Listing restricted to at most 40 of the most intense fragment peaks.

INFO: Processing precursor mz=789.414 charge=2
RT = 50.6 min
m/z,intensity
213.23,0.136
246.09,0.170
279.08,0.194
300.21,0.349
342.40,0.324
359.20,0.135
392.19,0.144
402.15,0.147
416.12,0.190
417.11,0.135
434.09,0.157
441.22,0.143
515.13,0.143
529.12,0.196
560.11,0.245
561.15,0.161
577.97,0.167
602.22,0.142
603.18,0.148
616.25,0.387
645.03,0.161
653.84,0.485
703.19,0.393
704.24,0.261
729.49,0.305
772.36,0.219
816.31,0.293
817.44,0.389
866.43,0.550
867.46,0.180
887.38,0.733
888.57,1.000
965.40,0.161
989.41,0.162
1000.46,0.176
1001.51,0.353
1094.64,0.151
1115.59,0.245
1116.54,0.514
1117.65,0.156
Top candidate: EGLYDIALTNELAR
Probability correct: 99%
Other candidates: none in contention
Modified residues: none; Elemental formula: C69H112N18O24; Share of listed intensity explained: 28%; Backbone bonds with an ion: 9 of 13; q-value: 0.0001; Protein: Prephenate decarboxylase (bacA, P39638); Taxon: Bacillus subtilis; Measured neutral mass: 1576.813 Da; Order not fixed by the main ion series: E1-L3, N10-E11, A13-R14
Fragment matches:
ion	m/z
y8	887.38
y6	703.19
b3	300.21
y7	816.31
b5-H2O	560.11
y10	1115.59
y9	1000.46
y2	246.09
b5	577.97
y5	602.22
y3	359.20

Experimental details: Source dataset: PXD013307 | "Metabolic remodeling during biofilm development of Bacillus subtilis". The sample was taken from Bacillus subtilis subsp. subtilis NCIB 3610 = ATCC 6051 = DSM 10. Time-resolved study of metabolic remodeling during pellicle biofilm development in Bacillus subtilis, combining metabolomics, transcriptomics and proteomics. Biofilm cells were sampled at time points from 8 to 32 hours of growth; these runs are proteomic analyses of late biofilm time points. Sample conditions: strain: NCIB 3610; material: pellicle biofilm cells; time: 28 h. Proteins were proteolysed with trypsin. Fragmentation | HCD. Fragments were measured at unit resolution, so match them within 0.5 m/z.